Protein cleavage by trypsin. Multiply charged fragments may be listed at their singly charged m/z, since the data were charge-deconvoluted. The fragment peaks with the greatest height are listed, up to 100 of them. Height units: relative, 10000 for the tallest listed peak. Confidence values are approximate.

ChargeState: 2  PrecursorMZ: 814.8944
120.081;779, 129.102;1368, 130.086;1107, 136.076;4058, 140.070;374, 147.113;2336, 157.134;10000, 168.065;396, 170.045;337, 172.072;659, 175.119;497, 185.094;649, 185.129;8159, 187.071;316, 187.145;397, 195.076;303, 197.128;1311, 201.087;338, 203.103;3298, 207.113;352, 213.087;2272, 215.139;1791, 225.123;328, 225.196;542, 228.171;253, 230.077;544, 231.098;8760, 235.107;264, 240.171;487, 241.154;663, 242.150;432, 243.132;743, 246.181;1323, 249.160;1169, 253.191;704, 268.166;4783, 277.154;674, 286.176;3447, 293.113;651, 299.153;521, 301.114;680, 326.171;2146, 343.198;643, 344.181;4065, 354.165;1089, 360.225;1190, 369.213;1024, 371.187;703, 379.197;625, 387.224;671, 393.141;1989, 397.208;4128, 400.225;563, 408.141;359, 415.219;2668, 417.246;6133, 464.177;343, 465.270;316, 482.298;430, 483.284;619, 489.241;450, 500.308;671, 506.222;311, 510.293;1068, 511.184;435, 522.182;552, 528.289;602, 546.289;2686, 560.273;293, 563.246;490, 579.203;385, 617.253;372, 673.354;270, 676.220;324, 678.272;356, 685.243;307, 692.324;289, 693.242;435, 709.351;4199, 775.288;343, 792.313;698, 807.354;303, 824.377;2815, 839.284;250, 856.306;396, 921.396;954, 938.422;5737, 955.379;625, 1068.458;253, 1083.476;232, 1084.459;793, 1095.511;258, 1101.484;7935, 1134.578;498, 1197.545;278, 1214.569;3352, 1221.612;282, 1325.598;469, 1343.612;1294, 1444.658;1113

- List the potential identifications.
  ALTELYNDYEGNVK [very high]

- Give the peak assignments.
  157.13: a2
231.10: internal-TE
185.13: b2
1101.48: y9
417.25: y4
938.42: y8
268.17: b3-H2O
709.35: y6
397.21: b4-H2O
344.18: internal-LTE
136.08: imm Y
286.18: b3
1214.57: y10
203.10: internal-TE-CO
824.38: y7
546.29: y5
415.22: b4
147.11: y1
213.09: internal-TE-H2O
326.17: internal-LTE-H2O
393.14: internal-YND
215.14: internal-LT
129.10: y1-H2O
246.18: y2
197.13: internal-LT-H2O
1343.61: y11
360.23: y3
249.16: internal-LY-CO
1444.66: y12
130.09: y1-NH3
510.29: b5-H2O
921.40: y8-NH3
1084.46: y9-NH3
243.13: internal-EL
301.11: internal-EGN
277.15: internal-LY
387.22: a4
172.07: internal-GN
293.11: internal-YE
343.20: y3-NH3
522.18: internal-NDYE
230.08: internal-ND
1325.60: y11-H2O
187.15: internal-LT-CO
408.14: internal-DYE
464.18: internal-YEGN
225.12: internal-EL-H2O
187.07: internal-EG
506.22: internal-LYND
807.35: y7-NH3
692.32: y6-NH3
1197.55: y10-NH3
673.35: b6-H2O
228.17: y2-H2O
1083.48: y9-H2O

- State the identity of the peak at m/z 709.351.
  The peak at m/z 709.351 comes from y6, that is, the last 6 residues (YEGNVK), charge 1+.

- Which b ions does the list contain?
  b2, b3 and b4.

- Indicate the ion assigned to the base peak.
  The m/z 157.134 peak is a2, meaning the first 2 residues (AL), charge 1+, minus CO.

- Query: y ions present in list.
  y1, y2, y3, y4, y5, y6, y7, y8, y9, y10, y11 and y12.